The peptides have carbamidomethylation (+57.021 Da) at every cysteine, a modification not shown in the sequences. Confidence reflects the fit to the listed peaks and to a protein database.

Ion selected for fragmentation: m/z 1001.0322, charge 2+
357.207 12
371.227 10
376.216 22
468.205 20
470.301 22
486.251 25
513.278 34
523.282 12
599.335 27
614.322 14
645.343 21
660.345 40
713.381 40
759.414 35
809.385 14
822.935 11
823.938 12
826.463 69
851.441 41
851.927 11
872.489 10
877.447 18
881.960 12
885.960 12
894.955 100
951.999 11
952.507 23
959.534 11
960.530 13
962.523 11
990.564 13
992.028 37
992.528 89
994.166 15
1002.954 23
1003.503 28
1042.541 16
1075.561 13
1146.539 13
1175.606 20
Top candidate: VISGLENITDSIVFHAGTK (99%)
Mods: none | Calculated monoisotopic mass: 2000.0579 Da | Mass error: -4.0 ppm | Intensity explained: 70% | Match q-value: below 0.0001 | Order not fixed by the main ion series: V1-I2, T9-D10, A16-G17, T18-K19
Peaks accounted for: [(357.207, "b(4)"), (371.227, "internal-ISGL"), (376.216, "y(4)"), (470.301, "b(5)"), (513.278, "y(5)"), (599.335, "b(6)"), (660.345, "y(6)"), (713.381, "b(7)"), (759.414, "y(7)"), (822.935, "y(15)++"), (826.463, "b(8)"), (851.441, "y(16)++"), (872.489, "y(8)"), (877.447, "b(17)++"), (885.960, "y(17)-H2O++"), (894.955, "y(17)++"), (959.534, "y(9)"), (960.530, "y(9) iso1"), (992.028, "p-H2O++"), (992.528, "p-NH3++"), (1042.541, "b(10)"), (1175.606, "y(11)")]

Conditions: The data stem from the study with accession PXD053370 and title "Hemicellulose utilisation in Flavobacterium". The sample originates from Flavobacterium sp. F52. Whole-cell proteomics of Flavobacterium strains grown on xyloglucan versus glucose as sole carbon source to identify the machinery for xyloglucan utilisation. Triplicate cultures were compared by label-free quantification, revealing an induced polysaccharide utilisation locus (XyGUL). Sample conditions: strain: DSM2064 (UW101); material: whole cells; medium: minimal A medium with xyloglucan. Peptides were generated by digestion with trypsin. Analysis was carried out on Orbitrap Fusion.